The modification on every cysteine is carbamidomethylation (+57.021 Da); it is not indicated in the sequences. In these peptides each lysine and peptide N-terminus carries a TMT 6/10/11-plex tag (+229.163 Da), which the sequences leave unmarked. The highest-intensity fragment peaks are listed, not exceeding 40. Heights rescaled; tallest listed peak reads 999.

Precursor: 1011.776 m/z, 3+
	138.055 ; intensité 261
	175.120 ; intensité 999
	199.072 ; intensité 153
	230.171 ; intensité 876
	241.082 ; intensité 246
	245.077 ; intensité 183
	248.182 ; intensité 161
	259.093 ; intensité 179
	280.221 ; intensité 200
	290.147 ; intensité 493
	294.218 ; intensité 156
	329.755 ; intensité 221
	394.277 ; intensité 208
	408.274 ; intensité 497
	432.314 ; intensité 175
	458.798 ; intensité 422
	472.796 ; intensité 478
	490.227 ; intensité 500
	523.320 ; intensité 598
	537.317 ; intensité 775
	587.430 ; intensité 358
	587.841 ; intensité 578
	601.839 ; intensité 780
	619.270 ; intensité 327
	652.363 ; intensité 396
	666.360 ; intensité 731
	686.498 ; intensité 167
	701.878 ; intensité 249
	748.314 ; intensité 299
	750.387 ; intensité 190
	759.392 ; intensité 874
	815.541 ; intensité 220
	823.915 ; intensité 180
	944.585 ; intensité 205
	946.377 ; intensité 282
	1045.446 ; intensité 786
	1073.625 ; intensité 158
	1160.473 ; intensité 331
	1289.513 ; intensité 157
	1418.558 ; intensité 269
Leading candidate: KVEEEQ(deam)EADEEDVS(ph)EEEAEDR
ID confidence: 0.99
PTMs: deamidation on Q6 and phosphorylation on S14; Calculated mass: 3032.2913 Da; Backbone bonds with an ion: 15 of 20; Protein: Thioredoxin-related transmembrane protein 1 (Tmx1, Q8VBT0); Measured neutral mass: 3032.306 Da
Marked peaks: 175.120: y1, 230.171: whole tag, 241.082: internal EE-18, 245.077: internal DE, 259.093: internal EE, 290.147: y2, 294.218: b1^2, 408.274: b3^2, 472.796: b4^2, 490.227: y4, 537.317: b5^2, 587.430: b1, 601.839: b6^2, 619.270: y5, 666.360: b7^2, 686.498: b2, 701.878: b8^2, 748.314: y6, 750.387: b9-18^2, 759.392: b9^2, 815.541: b3, 823.915: b10^2, 944.585: b4, 946.377: y8-98, 1045.446: y9-98, 1073.625: b5, 1160.473: y10-98, 1289.513: y11-98, 1418.558: y12-98

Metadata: Organism of origin: Mus musculus. Conditions of this sample: strain: C57BL/6J; material: pancreatic islets.